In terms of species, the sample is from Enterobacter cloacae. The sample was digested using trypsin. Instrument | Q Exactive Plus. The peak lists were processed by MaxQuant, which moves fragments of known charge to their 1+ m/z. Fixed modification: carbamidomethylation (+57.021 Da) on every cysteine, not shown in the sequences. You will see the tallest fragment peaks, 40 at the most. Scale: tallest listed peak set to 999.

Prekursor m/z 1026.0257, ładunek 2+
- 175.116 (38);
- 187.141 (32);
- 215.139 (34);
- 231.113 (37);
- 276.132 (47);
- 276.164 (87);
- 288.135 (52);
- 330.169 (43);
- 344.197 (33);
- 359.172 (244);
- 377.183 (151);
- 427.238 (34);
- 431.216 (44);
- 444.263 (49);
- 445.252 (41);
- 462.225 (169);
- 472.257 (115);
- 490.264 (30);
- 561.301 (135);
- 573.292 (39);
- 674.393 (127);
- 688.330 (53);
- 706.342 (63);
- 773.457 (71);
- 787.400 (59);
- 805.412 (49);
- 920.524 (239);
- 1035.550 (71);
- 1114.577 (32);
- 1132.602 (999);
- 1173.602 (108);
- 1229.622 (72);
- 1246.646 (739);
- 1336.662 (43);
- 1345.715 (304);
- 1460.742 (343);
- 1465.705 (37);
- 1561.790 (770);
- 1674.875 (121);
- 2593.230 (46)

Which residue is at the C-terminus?
Arginine, R.

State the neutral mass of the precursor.
2050.037 Da, i.e. (m/z − 1.00728) × 2.

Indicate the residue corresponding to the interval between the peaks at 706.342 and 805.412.
Delta = 99.070; match: valine (V) (residue mass 99.068).

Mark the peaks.
215.139 internal-TI, 276.132 b3, 330.169 internal-ITD, 359.172 b4-H2O, 377.183 b4, 431.216 internal-TITD, 472.257 b5-H2O, 490.264 b5, 561.301 y5, 688.330 b7-H2O, 706.342 b7, 773.457 y7, 787.400 b8-H2O, 805.412 b8, 920.524 y8, 1035.550 y9, 1132.602 y10, 1229.622 y11-NH3, 1246.646 y11, 1345.715 y12, 1460.742 y13, 1561.790 y14, 1674.875 y15

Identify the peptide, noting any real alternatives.
AGFTITDVNPDFVIVGETR (confidence 0.99)

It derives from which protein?
Ribonucleotide monophosphatase NagD (DP202_16115, A0A330GCZ3), residues 102 to 120; the same sequence is also encoded elsewhere (other genes: 3).

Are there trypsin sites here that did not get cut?
No, none.

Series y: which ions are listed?
y5, y7, y8, y9, y10, y11, y12, y13, y14 and y15.